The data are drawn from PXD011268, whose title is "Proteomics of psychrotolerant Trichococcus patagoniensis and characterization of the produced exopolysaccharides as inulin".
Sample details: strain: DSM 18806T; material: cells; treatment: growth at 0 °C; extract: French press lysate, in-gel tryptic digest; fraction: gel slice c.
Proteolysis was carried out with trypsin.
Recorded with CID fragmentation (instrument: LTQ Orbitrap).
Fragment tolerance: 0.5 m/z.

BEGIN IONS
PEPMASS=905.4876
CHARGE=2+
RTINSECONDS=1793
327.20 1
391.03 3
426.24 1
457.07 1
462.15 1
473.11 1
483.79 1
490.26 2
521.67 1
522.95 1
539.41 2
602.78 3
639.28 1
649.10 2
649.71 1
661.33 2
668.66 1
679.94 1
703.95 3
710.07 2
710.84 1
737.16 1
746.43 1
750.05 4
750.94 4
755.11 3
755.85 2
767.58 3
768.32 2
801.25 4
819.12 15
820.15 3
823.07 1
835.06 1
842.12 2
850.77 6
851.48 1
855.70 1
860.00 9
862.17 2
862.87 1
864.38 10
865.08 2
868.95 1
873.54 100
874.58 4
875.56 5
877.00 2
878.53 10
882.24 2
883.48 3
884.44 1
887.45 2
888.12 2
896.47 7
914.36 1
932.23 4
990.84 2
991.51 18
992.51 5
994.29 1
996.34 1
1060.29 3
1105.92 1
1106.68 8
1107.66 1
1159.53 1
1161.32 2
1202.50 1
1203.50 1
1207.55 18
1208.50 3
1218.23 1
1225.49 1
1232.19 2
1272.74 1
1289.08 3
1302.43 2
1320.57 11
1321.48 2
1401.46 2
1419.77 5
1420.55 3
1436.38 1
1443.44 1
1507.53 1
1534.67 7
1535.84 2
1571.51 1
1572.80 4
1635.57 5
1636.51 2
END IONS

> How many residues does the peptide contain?
Its length is 16 residues.

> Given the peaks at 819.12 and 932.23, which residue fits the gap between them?
The spacing comes out at 113.11. That corresponds to leucine or isoleucine (L/I), residue mass 113.08.

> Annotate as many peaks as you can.
y6 (649.10), y8 (878.53), y9 (991.51), y11 (1207.55), y12 (1320.57), y13 (1419.77), y14 (1534.67), b3 (391.03), b7 (819.12), b8 (932.23), b9 (1060.29), b15 (1635.57), b7-18 (801.25), precursor-18^2+ (896.47), b7 13C (820.15), y9 13C (992.51), y11 13C (1208.50), y12 13C (1321.48), y14 13C (1535.84), b15 13C (1636.51)

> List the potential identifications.
M(ox)KDVLTDIQTGAFAKR
Estimated confidence: 0.99

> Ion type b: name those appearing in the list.
b3, b7, b8, b9 and b15.

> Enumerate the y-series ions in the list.
y6, y8, y9, y11, y12, y13 and y14.